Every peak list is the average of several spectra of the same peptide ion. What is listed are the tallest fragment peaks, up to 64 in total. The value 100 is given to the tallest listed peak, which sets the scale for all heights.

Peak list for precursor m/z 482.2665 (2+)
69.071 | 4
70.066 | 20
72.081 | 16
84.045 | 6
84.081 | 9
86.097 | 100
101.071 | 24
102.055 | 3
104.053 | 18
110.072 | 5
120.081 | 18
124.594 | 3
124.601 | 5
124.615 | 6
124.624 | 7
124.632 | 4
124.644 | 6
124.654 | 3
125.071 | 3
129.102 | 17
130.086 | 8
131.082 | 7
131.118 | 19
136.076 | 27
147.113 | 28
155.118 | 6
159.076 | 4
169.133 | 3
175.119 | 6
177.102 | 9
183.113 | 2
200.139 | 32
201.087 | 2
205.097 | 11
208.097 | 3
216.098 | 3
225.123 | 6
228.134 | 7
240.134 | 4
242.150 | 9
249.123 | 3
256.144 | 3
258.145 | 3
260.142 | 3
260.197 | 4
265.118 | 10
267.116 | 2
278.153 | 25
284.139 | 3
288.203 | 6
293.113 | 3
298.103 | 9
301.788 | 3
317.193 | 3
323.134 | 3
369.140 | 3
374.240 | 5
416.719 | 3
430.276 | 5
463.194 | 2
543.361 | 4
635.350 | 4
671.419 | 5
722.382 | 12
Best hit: IQSGGFNLK
Probability correct: 99%
Modifications: none
Elemental formula: C43H70N12O13
Bond coverage: 5 of 8
Protein: Sensor protein KdpD (kdpD, P21865)
Protein positions: 727-735
Species: Escherichia coli
Residues whose order the peaks leave open: I1-Q2, G4-F6
Peaks accounted for:
y1 147.113
y2 260.197
y3 374.240
y6 635.350
y7 722.382
b2 242.150
y1-H2O 129.102
y1-NH3 130.086
y8-H2O(2+) 416.719
b2-NH3 225.123
imm. Q-NH3 84.045
imm. K-NH3 84.081
imm. L/I 86.097
imm. Q 101.071
imm. F 120.081

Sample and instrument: The sample derives from Escherichia coli. Fragmentation = HCD.